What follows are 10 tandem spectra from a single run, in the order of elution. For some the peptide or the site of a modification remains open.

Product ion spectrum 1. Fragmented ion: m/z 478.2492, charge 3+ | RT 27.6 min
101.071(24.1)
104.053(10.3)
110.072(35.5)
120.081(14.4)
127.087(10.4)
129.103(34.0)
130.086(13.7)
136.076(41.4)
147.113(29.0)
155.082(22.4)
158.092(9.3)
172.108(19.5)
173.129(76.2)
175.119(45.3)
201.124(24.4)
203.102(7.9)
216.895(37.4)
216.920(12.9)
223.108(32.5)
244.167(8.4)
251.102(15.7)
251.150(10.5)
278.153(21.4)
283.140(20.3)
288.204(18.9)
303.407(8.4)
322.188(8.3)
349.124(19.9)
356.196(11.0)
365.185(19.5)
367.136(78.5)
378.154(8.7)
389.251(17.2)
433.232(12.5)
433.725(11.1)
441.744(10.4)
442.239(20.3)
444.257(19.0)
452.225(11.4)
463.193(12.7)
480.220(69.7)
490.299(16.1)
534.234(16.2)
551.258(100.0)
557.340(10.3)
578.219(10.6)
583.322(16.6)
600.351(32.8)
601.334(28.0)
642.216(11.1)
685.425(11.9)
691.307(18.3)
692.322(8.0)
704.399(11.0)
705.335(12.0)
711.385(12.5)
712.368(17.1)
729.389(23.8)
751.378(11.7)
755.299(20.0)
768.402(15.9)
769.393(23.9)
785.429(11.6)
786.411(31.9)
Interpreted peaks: 175.119 (y1 +R), 288.204 (y2 +L), 389.251 (y3 +T), 600.351 (y5 +QT(-h2o)), 785.429 (y7 +GQ), 441.744 (y8^2 +P), 367.136 (b3 +DNH), 480.220 (b4 +L), 551.258 (b5 +A), 705.335 (b7 +PG), 158.092 (y1-17), 583.322 (y5-17), 711.385 (y6-17), 356.196 (y6-17^2), 768.402 (y7-17), 433.232 (y8-17^2), 349.124 (b3-18), 463.193 (b4-17), 534.234 (b5-17), 452.225 (a4), 283.140 (PGQ internal), 322.188 (HLA internal), 101.071 (Imm-Q), 110.072 (Imm-H)
Rank 1: DNHLAPGQQT(-h2o)TLR (prob. 40%); alternatively something else (prob. 60%)

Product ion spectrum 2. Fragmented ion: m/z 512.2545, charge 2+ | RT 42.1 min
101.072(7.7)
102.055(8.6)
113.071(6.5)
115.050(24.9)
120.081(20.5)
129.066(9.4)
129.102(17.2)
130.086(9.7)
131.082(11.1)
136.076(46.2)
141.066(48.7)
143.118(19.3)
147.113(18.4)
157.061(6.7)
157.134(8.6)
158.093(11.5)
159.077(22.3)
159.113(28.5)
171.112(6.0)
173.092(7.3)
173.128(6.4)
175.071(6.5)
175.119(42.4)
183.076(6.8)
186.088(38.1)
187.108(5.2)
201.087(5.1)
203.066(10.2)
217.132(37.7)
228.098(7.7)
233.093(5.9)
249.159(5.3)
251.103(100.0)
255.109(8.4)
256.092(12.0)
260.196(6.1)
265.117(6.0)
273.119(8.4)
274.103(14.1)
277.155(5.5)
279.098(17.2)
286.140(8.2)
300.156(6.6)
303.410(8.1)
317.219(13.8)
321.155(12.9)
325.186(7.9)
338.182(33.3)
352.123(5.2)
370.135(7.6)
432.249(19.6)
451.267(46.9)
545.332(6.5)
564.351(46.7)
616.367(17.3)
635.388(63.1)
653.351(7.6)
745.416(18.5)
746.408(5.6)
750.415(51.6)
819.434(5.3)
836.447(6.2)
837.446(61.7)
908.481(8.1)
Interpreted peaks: 147.113 (y1 +K), 260.196 (y2 +L), 317.219 (y3 +G), 432.249 (y4 +N(deam)), 545.332 (y5 +L), 616.367 (y6 +A), 745.416 (y7 +E), 908.481 (y8 +Y), 279.098 (b2 +DY), 129.102 (y1-18), 130.086 (y1-17), 251.103 (a2), 286.140 (LN(deam)G internal), 300.156 (ALN(deam) internal), 102.055 (Imm-E), 136.076 (Imm-Y)
Rank 1: DYEALN(deam)GLK (prob. 99%)
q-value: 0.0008

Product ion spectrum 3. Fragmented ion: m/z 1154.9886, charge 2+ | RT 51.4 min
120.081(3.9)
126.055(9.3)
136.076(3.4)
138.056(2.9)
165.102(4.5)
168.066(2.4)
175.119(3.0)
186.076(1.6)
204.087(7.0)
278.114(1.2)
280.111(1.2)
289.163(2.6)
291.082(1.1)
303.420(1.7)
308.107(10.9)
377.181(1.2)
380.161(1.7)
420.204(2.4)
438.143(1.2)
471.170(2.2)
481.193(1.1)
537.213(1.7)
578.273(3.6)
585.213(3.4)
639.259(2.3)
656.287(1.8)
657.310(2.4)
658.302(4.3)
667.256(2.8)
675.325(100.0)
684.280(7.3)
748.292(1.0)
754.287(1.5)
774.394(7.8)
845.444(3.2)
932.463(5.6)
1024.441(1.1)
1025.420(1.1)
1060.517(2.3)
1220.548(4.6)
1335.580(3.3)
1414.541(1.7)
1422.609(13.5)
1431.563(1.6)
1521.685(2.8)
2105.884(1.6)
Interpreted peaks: 175.119 (y1 +R), 289.163 (y2 +N), 420.204 (y3 +M), 578.273 (y5 +GT), 675.325 (y6 +P), 774.394 (y7 +V), 932.463 (y9 +SA), 1060.517 (y10 +Q), 1220.548 (y11 +C(cam)), 1335.580 (y12 +D), 1422.609 (y13 +S), 1521.685 (y14 +V), 308.107 (b2 +FC(cam)), 471.170 (b3 +Y), 657.310 (y6-18), 658.302 (y6-17), 280.111 (a2), 481.193 (YN(hexnac) internal), 120.081 (Imm-F), 136.076 (Imm-Y)
Rank 1: FC(cam)YN(hexnac)VSDC(cam)QSAVPGTMNR (prob. 60%); alternatively FC(cam)YNVS(hexnac)DC(cam)QSAVPGTMNR (prob. 25%); alternatively something else (prob. 15%)
The doubt is over which residue is modified.

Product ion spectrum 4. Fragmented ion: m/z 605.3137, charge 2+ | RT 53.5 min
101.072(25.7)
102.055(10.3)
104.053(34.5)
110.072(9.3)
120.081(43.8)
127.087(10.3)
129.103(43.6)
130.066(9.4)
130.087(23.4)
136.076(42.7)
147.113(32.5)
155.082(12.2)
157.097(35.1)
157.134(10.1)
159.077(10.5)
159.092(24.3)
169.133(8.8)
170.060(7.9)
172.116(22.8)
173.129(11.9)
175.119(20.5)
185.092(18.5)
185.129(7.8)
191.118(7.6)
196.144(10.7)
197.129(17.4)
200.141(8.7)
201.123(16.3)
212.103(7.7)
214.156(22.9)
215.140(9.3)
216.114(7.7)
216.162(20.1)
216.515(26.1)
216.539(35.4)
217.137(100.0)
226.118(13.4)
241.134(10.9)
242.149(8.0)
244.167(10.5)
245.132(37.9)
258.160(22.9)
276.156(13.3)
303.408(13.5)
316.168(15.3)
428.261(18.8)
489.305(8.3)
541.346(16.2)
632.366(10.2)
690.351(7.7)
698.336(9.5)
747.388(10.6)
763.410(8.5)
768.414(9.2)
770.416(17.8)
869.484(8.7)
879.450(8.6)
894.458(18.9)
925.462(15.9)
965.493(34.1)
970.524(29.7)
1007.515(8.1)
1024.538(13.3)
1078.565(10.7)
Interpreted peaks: 147.113 (y1 +K), 276.156 (y2 +E), 632.366 (y5 +LKD), 747.388 (y6 +D), 894.458 (y7 +F), 965.493 (y8 +A), 245.132 (b2 +ML), 316.168 (b3 +A), 129.103 (y1-18), 130.087 (y1-17), 217.137 (a2), 102.055 (Imm-E), 104.053 (Imm-M), 120.081 (Imm-F)
Rank 1: MLAFDLKDEK (prob. 99%)
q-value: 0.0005

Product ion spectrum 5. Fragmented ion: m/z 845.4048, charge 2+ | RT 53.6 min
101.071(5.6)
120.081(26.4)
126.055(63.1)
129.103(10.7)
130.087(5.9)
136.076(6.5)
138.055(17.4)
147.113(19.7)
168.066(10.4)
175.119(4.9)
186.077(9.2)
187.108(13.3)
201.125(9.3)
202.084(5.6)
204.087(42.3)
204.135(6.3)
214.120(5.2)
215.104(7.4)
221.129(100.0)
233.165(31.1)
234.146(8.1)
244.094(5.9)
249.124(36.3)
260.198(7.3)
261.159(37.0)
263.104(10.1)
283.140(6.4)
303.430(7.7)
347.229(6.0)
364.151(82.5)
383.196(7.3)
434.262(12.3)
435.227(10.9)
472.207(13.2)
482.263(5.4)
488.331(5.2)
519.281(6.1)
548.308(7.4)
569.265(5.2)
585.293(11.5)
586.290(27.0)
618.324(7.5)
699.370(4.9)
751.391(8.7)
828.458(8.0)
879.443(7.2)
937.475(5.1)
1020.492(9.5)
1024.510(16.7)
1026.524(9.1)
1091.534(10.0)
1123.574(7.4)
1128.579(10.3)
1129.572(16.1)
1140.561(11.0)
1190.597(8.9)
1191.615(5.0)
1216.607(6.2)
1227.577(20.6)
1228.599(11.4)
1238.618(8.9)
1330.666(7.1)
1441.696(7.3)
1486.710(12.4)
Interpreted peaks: 147.113 (y1 +K), 260.198 (y2 +I), 347.229 (y3 +S), 434.262 (y4 +S), 751.391 (y5 +N(hexnac)), 879.443 (y6 +Q), 1026.524 (y7 +F), 1140.561 (y8 +N), 1227.577 (y9 +S), 1441.696 (y11 +DV), 249.124 (b2 +TF), 364.151 (b3 +D), 129.103 (y1-18), 130.087 (y1-17), 221.129 (a2), 101.071 (Imm-Q), 120.081 (Imm-F)
Rank 1: TFDVSNFQN(hexnac)SSIK (prob. 85%); alternatively something else (prob. 15%)
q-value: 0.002; Source protein: Angiotensin-converting enzyme (Ace, P09470); Location: 711-723; Species: Mus musculus

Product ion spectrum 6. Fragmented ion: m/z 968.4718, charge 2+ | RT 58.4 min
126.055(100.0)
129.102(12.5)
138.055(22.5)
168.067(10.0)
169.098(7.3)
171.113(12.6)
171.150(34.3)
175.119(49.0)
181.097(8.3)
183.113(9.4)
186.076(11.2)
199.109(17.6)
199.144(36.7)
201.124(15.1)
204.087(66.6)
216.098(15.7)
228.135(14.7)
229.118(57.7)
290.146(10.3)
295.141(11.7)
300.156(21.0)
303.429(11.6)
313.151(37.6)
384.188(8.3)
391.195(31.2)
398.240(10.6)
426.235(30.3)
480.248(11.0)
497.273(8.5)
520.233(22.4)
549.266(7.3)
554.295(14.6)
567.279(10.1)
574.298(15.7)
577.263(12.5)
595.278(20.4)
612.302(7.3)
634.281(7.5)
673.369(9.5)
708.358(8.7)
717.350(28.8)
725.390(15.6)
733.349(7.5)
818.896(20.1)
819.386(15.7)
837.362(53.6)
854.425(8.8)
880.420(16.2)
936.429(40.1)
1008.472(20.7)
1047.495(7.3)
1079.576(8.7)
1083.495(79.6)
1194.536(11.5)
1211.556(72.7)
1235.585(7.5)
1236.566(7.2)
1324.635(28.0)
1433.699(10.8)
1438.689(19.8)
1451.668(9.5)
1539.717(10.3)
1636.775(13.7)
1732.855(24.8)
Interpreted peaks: 175.119 (y1 +R), 290.146 (y2 +D), 391.195 (y3 +T), 520.233 (y4 +E), 837.362 (y5 +N(hexnac)), 936.429 (y6 +V), 1083.495 (y7 +F), 1211.556 (y8 +Q), 1324.635 (y9 +L), 1438.689 (y10 +N), 1539.717 (y11 +T), 1636.775 (y12 +P), 818.896 (y12^2), 854.425 (y13^2 +A), 229.118 (b2 +LD), 300.156 (b3 +A), 612.302 (b6 +PTN), 725.390 (b7 +L), 1194.536 (y8-17), 480.248 (b5-18), 595.278 (b6-17), 708.358 (b7-17), 201.124 (a2), 169.098 (AP internal), 171.113 (PT-28 internal), 181.097 (PT-18 internal), 199.109 (PT internal), 216.098 (TN internal), 228.135 (NL internal), 295.141 (PTN-18 internal), 313.151 (PTN internal), 384.188 (APTN internal), 426.235 (PTNL internal), 554.295 (PTNLQ internal)
Rank 1: LDAPTNLQFVN(hexnac)ETDR (prob. 90%)
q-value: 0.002; Source protein: Fibronectin (Fn1, P11276); Location: 996-1010; Species: Mus musculus

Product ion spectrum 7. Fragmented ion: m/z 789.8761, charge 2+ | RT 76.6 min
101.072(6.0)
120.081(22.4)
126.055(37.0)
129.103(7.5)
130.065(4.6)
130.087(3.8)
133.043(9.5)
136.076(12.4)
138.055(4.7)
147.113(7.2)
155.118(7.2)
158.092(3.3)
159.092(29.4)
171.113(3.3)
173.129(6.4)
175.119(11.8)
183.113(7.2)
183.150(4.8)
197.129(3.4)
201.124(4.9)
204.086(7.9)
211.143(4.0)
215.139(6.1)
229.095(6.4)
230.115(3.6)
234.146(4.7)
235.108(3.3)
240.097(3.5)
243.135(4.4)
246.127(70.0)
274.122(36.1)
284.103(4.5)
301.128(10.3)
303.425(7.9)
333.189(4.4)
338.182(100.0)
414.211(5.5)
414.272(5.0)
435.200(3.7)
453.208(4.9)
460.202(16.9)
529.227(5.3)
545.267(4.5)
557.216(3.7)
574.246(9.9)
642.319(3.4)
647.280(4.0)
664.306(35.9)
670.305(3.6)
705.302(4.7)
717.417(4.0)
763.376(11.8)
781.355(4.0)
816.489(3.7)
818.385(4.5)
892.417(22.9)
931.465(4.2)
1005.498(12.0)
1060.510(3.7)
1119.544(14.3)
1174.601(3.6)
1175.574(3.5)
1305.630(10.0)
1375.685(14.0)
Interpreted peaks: 175.119 (y1 +R), 338.182 (y2 +Y), 453.208 (y3 +N(deam)), 664.306 (y5 +PN), 763.376 (y6 +V), 892.417 (y7 +E), 1005.498 (y8 +I), 1119.544 (y9 +N), 1305.630 (y10 +W), 274.122 (b2 +C(cam)L), 460.202 (b3 +W), 574.246 (b4 +N), 158.092 (y1-17), 435.200 (y3-18), 647.280 (y5-17), 557.216 (b4-17), 670.305 (b5-17), 133.043 (a1), 246.127 (a2), 781.355 (precursor-17^2), 197.129 (VP internal), 215.139 (IE-28 internal), 243.135 (IE internal), 301.128 (WN internal), 414.211 (LWN internal), 136.076 (Imm-Y), 159.092 (Imm-W)
Rank 1: C(cam)LWNIEVPNN(deam)YR (prob. 98%)
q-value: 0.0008; Source protein: Scavenger receptor cysteine-rich domain-containing protein DMBT1 (Dmbt1, Q60997); Location: 1659-1670; Species: Mus musculus

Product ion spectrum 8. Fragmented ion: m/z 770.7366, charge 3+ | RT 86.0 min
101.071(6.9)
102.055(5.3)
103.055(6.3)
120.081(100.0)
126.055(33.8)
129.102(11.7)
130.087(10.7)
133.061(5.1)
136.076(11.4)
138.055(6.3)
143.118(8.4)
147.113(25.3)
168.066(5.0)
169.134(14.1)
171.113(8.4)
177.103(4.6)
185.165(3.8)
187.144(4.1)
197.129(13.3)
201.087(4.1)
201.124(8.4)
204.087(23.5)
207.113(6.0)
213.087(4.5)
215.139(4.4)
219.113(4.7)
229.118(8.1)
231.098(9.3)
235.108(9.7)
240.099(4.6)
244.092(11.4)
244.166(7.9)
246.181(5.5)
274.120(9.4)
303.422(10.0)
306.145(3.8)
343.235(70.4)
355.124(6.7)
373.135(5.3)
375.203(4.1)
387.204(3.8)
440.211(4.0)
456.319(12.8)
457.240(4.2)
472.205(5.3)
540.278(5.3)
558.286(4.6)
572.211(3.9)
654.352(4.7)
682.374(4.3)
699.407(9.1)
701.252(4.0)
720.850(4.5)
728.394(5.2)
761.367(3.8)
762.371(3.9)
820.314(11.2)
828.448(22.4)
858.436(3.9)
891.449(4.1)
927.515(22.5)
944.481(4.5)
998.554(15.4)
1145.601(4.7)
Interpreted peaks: 147.113 (y1 +K), 246.181 (y2 +V), 343.235 (y3 +P), 456.319 (y4 +I), 699.407 (y6 +QD), 828.448 (y7 +E), 927.515 (y8 +V), 998.554 (y9 +A), 215.139 (b2 +LT), 457.240 (b4 +NQ), 558.286 (b5 +T), 728.394 (b7 +LG), 129.102 (y1-18), 130.087 (y1-17), 682.374 (y6-17), 197.129 (b2-18), 440.211 (b4-17), 540.278 (b5-18), 654.352 (b6-17), 858.436 (b8-17), 187.144 (a2), 143.118 (LG-28 internal), 171.113 (LG internal), 201.124 (VE-28 internal), 219.113 (FA internal), 229.118 (VE internal), 244.092 (QD internal), 355.124 (EQD-18 internal), 373.135 (EQD internal), 472.205 (VEQD internal), 101.071 (Imm-Q), 102.055 (Imm-E), 120.081 (Imm-F)
Rank 1: LTNQTLGFS(hexnac)FAVEQDIPVK (prob. 85%); alternatively something else (prob. 15%)
Source protein: Pregnancy zone protein (Pzp, Q61838); Location: 1441-1459; Species: Mus musculus

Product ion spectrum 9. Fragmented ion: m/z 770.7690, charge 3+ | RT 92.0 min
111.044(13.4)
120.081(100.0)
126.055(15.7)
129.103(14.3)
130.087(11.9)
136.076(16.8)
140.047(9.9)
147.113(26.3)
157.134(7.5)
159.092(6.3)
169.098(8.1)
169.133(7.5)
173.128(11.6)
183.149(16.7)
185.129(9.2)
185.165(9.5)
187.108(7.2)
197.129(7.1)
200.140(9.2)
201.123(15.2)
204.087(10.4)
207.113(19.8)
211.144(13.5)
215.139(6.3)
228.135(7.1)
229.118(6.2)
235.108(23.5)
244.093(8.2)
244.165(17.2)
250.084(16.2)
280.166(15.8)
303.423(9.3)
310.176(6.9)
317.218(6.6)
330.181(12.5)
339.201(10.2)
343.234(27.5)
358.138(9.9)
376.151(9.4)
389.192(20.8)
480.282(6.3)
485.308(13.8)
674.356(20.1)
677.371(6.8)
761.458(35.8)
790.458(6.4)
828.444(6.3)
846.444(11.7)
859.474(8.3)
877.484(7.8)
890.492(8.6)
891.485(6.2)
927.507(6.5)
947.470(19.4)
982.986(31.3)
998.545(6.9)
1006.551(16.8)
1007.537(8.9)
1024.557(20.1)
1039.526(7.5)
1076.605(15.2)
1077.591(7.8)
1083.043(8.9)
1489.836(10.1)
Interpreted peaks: 147.113 (y1 +K), 310.176 (y2 +Y), 480.282 (y4 +GI), 761.458 (y7 +PAL), 890.492 (y8 +E), 1076.605 (y10 +SV), 1006.551 (y18^2), 185.129 (b2 +LA), 677.371 (b7), 790.458 (b8 +L), 877.484 (b9 +S), 1024.557 (b10 +F), 859.474 (b17^2), 129.103 (y1-18), 130.087 (y1-17), 330.181 (b7-18^2), 1007.537 (b10-17), 157.134 (a2), 228.135 (GGL internal), 339.201 (PALG internal), 120.081 (Imm-F), 136.076 (Imm-Y)
Rank 1: LAGGLHQLSFPLSVEPALGIYK (prob. 99%)
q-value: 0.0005

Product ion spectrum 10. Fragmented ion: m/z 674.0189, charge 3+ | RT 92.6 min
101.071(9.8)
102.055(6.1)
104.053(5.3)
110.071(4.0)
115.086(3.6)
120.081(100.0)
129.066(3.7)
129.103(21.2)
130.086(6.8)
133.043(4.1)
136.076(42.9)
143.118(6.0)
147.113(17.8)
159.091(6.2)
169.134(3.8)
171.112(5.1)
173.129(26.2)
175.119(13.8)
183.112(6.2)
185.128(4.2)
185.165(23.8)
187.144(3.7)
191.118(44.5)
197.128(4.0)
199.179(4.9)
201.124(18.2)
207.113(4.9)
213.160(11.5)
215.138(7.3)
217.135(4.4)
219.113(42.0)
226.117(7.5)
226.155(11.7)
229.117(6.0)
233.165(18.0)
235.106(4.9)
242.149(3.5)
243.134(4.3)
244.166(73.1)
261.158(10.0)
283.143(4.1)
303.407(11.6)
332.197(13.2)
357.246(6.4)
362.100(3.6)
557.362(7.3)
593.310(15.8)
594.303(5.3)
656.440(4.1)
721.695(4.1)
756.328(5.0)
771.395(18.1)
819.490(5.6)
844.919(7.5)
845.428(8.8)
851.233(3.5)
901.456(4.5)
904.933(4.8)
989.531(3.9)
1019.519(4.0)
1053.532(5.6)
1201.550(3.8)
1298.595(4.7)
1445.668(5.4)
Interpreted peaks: 147.113 (y1 +K), 244.166 (y2 +P), 357.246 (y3 +I), 557.362 (y5 +SL), 656.440 (y6 +V), 819.490 (y7 +Y), 771.395 (y14^2), 844.919 (y15^2 +F), 901.456 (y16^2 +I), 219.113 (b2 +AF), 332.197 (b3 +I), 1201.550 (b11), 129.103 (y1-18), 130.086 (y1-17), 226.155 (y2-18), 1445.668 (b13-18), 191.118 (a2), 173.129 (SL-28 internal), 183.112 (SL-18 internal), 201.124 (SL internal), 207.113 (AY-28 internal), 226.117 (PQ internal), 233.165 (FI-28 internal), 235.106 (AY internal), 261.158 (FI internal), 101.071 (Imm-Q), 120.081 (Imm-F), 136.076 (Imm-Y), 845.428 (y15^2 M+1)
Rank 1: AFIFPQESSTAYVSLIPK, carrying a sodium ion in place of a proton (+21.982 Da) at an undetermined site (prob. 90%)

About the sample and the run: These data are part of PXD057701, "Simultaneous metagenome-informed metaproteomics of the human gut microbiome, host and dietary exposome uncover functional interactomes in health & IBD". The study's record names Homo sapiens and Mus musculus. The proteins were cleaved with trypsin. For these spectra the fragmentation method was HCD.